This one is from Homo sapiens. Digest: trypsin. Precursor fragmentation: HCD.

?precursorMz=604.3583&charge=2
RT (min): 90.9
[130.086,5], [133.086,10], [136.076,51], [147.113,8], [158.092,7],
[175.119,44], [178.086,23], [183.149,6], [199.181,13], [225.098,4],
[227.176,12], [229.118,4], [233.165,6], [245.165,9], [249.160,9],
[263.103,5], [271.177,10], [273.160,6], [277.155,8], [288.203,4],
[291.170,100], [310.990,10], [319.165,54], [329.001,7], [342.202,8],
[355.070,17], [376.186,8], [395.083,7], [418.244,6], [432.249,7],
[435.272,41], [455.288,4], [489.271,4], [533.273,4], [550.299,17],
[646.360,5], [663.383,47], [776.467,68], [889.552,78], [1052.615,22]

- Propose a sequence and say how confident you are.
  [+42.0106]-LYLILDFLR
Confidence: 0.99

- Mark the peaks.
  y1: 175.119
y2: 288.203
y3: 435.272
y4: 550.299
y5: 663.383
y6: 776.467
y7: 889.552
y8: 1052.615
b2: 319.165
b3: 432.249
y1-NH3: 158.092
y2-NH3: 271.177
y3-NH3: 418.244
y4-NH3: 533.273
y5-NH3: 646.360
a2: 291.170
internal LI-CO: 199.181
internal LI: 227.176
internal LD: 229.118
internal YL-CO: 249.160
internal DF: 263.103
internal YL: 277.155
internal ILD: 342.202
internal LDF: 376.186
internal LILD: 455.288
internal ILDF: 489.271
Imm-Y: 136.076

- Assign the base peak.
  At m/z 291.170 the ion is a2, which denotes the first 2 residues (LY), charge 1+, minus CO.

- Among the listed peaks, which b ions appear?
  b2 and b3.

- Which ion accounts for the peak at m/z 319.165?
  Identity of m/z 319.165: b2 - the first 2 residues (LY), charge 1+.